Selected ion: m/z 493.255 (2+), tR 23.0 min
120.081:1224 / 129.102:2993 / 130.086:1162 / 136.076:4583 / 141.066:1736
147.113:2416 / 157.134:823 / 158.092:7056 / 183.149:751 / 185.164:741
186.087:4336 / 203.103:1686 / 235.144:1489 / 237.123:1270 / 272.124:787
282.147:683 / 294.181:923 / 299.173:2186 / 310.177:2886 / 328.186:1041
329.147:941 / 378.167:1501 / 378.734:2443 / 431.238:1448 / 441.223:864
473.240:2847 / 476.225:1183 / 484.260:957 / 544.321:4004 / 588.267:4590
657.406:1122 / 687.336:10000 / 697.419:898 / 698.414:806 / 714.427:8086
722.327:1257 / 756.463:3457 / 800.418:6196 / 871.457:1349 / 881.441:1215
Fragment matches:
mz,ion
147.113,y1
310.177,y2
473.240,y3
588.267,y4
687.336,y5
800.418,y6
871.457,y7
186.087,b2
299.173,b3
129.102,y1-H2O
130.086,y1-NH3
282.147,b3-NH3
158.092,a2
328.186,internal IVD
378.167,internal VDY
136.076,imm. Y
What it could be:
1. NAIVDYYK (99%)
Elemental formula: C46H68N10O14 | Matched intensity: 58% | Bonds covered: 7 of 7 | Measured neutral mass: 984.495 Da

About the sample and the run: Organisms in this study: Cellulophaga lytica and Pseudosulfitobacter pseudonitzschiae. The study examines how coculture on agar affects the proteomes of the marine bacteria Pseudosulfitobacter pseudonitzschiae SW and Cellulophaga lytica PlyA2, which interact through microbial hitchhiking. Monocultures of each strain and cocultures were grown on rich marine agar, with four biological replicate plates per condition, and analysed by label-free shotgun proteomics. The protease here was trypsin. The measurements used Orbitrap Exploris 480 as the mass spectrometer and HCD for fragmentation.